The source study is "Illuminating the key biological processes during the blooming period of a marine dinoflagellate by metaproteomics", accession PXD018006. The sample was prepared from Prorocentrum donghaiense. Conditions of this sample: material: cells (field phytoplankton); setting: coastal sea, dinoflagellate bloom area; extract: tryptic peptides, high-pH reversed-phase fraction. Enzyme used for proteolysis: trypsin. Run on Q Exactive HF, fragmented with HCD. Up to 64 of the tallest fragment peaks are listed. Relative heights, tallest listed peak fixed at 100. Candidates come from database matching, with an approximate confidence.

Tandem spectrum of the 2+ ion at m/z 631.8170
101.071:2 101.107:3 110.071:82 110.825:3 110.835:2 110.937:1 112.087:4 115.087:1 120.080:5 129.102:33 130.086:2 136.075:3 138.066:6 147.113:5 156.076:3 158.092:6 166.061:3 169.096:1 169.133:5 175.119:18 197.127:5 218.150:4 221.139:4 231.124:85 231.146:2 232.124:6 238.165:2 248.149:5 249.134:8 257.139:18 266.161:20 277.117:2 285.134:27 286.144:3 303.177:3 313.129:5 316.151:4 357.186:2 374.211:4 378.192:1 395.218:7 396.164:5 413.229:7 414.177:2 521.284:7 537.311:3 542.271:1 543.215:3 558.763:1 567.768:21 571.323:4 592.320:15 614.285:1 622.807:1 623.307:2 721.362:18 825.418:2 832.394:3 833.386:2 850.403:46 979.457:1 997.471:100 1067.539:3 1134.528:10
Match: KHFEEAFAGAR
ID confidence: almost certain
Chemical formula: C57H83N17O16; Calculated monoisotopic mass: 1261.6204 Da; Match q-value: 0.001; Precursor neutral mass: 1261.619 Da
Annotation: 101.107: a1 | 110.071: immonium H | 112.087: immonium R-NH3 | 120.080: immonium F | 158.092: y1-NH3 | 175.119: y1 | 238.165: a2 | 248.149: b2-H2O | 249.134: b2-NH3 | 257.139: HF-CO internal | 266.161: b2 | 277.117: FE internal | 285.134: HF internal | 303.177: y3 | 357.186: y4-NH3 | 374.211: y4 | 395.218: b3-H2O | 396.164: HFE-H2O internal | 413.229: b3 | 414.177: HFE internal | 521.284: y5 | 542.271: b4 | 543.215: HFEE internal | 558.763: y10-H2O++ | 567.768: y10++ | 592.320: y6 | 622.807: prec-H2O++ | 623.307: prec-NH3++ | 721.362: y7 | 832.394: y8-H2O | 850.403: y8 | 979.457: y9-H2O | 997.471: y9 | 1134.528: y10